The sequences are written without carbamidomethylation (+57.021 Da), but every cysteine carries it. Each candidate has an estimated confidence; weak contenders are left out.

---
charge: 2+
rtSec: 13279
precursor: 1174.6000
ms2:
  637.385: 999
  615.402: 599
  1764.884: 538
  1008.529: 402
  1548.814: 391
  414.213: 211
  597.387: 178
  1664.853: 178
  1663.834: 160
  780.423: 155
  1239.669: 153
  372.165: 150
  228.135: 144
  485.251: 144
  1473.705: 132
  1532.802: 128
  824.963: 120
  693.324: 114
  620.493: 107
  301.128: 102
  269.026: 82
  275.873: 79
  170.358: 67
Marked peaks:
228.135	b2
301.128	internal NW
372.165	internal NWA
414.213	b3
485.251	b4
780.423	y6
1008.529	y8
1548.814	y13
1663.834	y14
1664.853	b15-NH3
1764.884	y15
Peptide: INWAVTDGQELIDIIETVYR, fairly high
Mods: none | Molecular formula: C106H166N26O34 | Protein: Thioredoxin-like protein (dib-1, L8E6I4) | Position in protein: 102-121 | Species: Caenorhabditis elegans | Neutral mass: 2347.185 Da | Stretches of unproven order: I1-N2, G8-I12, D13-I14, I15-R20

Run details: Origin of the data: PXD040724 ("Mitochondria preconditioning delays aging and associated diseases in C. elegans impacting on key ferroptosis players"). The sample under study is from Caenorhabditis elegans. Sample conditions: material: whole worms; extract: tryptic digest of worm lysate. Proteins were cut into peptides with trypsin. Run on Q Exactive.